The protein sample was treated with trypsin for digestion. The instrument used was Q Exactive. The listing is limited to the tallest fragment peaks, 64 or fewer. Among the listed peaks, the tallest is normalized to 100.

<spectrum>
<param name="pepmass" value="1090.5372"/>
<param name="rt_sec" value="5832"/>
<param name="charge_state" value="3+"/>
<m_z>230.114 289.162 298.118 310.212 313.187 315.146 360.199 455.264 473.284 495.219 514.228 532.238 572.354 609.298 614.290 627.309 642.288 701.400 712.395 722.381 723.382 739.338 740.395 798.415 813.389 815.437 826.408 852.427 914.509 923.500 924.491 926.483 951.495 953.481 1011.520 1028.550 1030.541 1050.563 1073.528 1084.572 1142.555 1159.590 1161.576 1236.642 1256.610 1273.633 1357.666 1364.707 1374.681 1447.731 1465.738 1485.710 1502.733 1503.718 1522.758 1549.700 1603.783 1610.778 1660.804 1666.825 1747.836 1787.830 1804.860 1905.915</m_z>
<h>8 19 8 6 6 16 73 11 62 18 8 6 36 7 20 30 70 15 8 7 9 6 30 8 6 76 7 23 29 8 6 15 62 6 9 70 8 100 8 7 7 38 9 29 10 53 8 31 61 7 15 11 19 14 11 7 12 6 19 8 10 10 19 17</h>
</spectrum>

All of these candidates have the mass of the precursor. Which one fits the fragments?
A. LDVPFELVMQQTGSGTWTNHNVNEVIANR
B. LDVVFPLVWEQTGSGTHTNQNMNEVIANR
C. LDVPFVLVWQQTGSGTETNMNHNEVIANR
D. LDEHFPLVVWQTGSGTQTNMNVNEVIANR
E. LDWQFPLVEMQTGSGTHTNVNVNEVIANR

LDEHFPLVVWQTGSGTQTNMNVNEVIANR, choice D.

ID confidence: high
Identified fragments: 230.114 int(QT), 289.162 y2, 310.212 int(PLV), 315.146 int(WQ), 360.199 y3, 473.284 y4, 495.219 b4, 572.354 y5, 614.290 a5, 642.288 b5, 701.400 y6, 739.338 b6, 798.415 y7-NH3, 815.437 y7, 852.427 b7, 914.509 y8, 923.500 a8, 951.495 b8, 1011.520 y9-NH3, 1028.550 y9, 1050.563 b9, 1142.555 y10-NH3, 1159.590 y10, 1236.642 b10, 1256.610 y11-NH3, 1273.633 y11, 1357.666 y12-NH3, 1364.707 b11, 1374.681 y12, 1447.731 b12-H2O, 1465.738 b12, 1485.710 y13-NH3, 1502.733 y13, 1522.758 b13, 1603.783 y14, 1660.804 y15, 1666.825 b15, 1747.836 y16, 1787.830 y17-NH3, 1804.860 y17, 1905.915 y18